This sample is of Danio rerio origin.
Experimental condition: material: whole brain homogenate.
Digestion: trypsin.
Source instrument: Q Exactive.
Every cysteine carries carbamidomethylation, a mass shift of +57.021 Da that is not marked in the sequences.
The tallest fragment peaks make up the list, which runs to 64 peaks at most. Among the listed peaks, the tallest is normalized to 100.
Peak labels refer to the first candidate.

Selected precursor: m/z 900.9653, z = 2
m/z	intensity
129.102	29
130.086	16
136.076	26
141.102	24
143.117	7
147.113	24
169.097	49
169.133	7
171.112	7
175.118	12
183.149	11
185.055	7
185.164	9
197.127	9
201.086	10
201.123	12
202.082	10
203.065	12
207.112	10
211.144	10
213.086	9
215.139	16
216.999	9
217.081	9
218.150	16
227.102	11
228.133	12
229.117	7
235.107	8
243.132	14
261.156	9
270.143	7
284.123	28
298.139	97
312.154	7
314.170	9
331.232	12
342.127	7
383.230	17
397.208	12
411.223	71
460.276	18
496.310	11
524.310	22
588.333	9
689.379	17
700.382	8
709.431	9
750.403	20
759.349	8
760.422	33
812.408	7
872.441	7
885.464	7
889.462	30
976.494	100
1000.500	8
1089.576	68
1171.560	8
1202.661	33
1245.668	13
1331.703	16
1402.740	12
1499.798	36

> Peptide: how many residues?
Residue count: 17.

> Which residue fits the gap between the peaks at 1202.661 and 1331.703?
Gap: 129.042 | Match: glutamate (E) | Residue mass: 129.043

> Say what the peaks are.
129.102 y1-H2O | 130.086 y1-NH3 | 141.102 internal PA-CO | 147.113 y1 | 169.097 internal PA | 169.133 internal VP-CO | 185.055 b2-H2O | 197.127 internal VP | 201.086 internal AE | 201.123 y2-NH3 | 203.065 b2 | 215.139 internal EL-CO | 217.081 internal SE | 218.150 y2 | 243.132 internal EL | 284.123 b3-H2O | 298.139 internal PAE | 314.170 internal AEL | 331.232 y3 | 397.208 internal VPAE | 411.223 internal PAEL | 460.276 y4 | 524.310 internal PAELL | 588.333 y5 | 689.379 y6 | 750.403 y14^2 | 760.422 y7 | 872.441 y8-NH3 | 889.462 y8 | 976.494 y9 | 1089.576 y10 | 1202.661 y11 | 1331.703 y12 | 1402.740 y13 | 1499.798 y14

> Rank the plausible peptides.
DSVPAELLSEATQELAK (0.99)